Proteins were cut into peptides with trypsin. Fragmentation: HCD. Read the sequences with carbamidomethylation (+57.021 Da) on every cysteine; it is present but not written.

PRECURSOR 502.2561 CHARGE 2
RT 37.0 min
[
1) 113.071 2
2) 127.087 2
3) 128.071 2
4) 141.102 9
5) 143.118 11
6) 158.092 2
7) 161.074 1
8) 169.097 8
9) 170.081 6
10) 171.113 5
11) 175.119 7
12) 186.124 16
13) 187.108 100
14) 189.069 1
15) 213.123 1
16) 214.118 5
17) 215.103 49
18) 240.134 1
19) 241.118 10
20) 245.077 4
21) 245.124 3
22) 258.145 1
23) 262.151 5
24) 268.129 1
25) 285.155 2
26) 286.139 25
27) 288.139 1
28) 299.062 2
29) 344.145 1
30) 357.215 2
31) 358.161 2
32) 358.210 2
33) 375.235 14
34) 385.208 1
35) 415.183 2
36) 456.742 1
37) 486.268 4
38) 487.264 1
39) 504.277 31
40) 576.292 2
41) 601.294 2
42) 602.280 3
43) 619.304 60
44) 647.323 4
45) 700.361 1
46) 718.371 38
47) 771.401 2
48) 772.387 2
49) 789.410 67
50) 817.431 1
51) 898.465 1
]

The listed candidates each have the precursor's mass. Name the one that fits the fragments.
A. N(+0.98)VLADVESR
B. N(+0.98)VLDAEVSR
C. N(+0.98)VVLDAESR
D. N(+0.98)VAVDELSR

Option: D; peptide: N(+0.98)VAVDELSR.

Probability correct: 0.99
Fragment matches: y1 at 175.12 | y2 at 262.15 | y3 at 375.24 | y4 at 504.28 | y5 at 619.30 | y6 at 718.37 | y7 at 789.41 | b2 at 215.10 | b3 at 286.14 | b4 at 385.21 | y1-NH3 at 158.09 | y2-NH3 at 245.12 | y3-NH3 at 358.21 | y4-H2O at 486.27 | y5-H2O at 601.29 | y5-NH3 at 602.28 | y6-H2O at 700.36 | y7-H2O at 771.40 | y7-NH3 at 772.39 | b3-H2O at 268.13 | a2 at 187.11 | a3 at 258.15 | a4 at 357.22 | VA-CO internal at 143.12 | VA internal at 171.11 | DE internal at 245.08 | VDE internal at 344.15 | DEL internal at 358.16 | AVDE internal at 415.18